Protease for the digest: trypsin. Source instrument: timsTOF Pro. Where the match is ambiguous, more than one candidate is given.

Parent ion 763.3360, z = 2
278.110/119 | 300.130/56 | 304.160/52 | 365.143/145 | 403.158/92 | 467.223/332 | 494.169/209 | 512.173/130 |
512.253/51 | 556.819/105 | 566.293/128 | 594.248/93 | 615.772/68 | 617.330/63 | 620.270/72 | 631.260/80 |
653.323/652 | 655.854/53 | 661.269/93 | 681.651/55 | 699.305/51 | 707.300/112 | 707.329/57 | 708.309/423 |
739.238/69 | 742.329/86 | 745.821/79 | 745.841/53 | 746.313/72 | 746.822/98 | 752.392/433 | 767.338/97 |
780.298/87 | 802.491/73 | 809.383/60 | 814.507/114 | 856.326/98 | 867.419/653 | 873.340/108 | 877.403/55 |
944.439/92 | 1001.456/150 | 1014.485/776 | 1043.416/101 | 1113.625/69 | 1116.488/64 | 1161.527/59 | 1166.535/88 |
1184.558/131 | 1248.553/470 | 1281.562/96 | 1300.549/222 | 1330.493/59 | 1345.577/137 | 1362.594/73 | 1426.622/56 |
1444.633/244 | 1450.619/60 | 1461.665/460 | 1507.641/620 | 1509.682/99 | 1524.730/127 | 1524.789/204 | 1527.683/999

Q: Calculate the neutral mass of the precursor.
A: Subtract 1.00728 from the m/z and multiply the result by 2: 1524.657 Da.

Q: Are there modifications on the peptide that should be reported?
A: Yes. To report: oxidation on M4.

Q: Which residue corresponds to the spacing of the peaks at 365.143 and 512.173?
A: For a gap of 147.030, the match is methionine (M) with oxidation, with residue mass 147.035.

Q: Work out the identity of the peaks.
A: 304.16 (y2 +ER) | 467.22 (y3 +Y) | 566.29 (y4 +V) | 653.32 (y5 +S) | 752.39 (y6 +V) | 867.42 (y7 +D) | 1014.49 (y8 +F) | 1161.53 (y9 +M(ox)) | 1248.55 (y10 +S) | 1362.59 (y11 +N) | 278.11 (b2 +YN) | 365.14 (b3 +S) | 512.17 (b4 +M(ox)) | 873.34 (b7 +FDV) | 1184.56 (y10-CH4SO) | 615.77 (y10-H2O^2) | 1345.58 (y11-NH3) | 494.17 (b4-H2O)

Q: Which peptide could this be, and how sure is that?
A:
* YNSM(ox)FDVSVYER	high

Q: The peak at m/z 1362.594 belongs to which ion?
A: The peak at m/z 1362.594 is y11: the last 11 residues (NSMFDVSVYER), charge 1+.

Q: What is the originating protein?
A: Ig-like domain-containing protein (A0A8C2FGZ4, Cyprinus carpio), residues 118 to 129; number of other genes with the same peptide: 6.